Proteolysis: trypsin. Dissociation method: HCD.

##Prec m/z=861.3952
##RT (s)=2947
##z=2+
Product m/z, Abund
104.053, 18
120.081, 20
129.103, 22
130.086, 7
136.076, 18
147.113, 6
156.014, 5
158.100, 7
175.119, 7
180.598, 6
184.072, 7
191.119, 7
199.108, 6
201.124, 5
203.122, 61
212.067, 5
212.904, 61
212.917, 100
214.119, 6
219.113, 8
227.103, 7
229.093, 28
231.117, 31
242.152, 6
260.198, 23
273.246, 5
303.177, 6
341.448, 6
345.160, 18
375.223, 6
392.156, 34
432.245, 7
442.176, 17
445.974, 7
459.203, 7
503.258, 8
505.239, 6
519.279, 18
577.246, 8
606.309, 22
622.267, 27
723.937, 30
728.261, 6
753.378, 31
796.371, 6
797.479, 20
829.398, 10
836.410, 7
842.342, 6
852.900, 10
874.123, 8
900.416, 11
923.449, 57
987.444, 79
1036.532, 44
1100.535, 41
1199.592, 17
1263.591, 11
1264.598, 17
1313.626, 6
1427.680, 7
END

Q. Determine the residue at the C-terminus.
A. The residue is lysine (K).

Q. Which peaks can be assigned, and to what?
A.
147.113	y1
260.198	y2
375.223	y3
432.245	y4
519.279	y5
606.309	y6
753.378	y7
900.416	y8
987.444	y9
1100.535	y10
1263.591	y11
231.117	b2
345.160	b3
459.203	b4
622.267	b5
129.103	y1-18
130.086	y1-17
923.449	y9-64
1036.532	y10-64
1199.592	y11-64
1427.680	y13-64
442.176	b4-17
203.122	a2
829.398	precursor-64^2
201.124	int(IS)
214.119	int(VN)
229.093	int(NN)
392.156	int(NNY)
505.239	int(NNYI)
104.053	Imm-M
120.081	Imm-F
136.076	Imm-Y

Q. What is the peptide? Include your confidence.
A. MVNNYISM[+15.9949]FSSGDLK (confidence 99%)

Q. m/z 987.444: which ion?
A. At m/z 987.444 the ion is y9, which denotes the last 9 residues (SMFSSGDLK), charge 1+.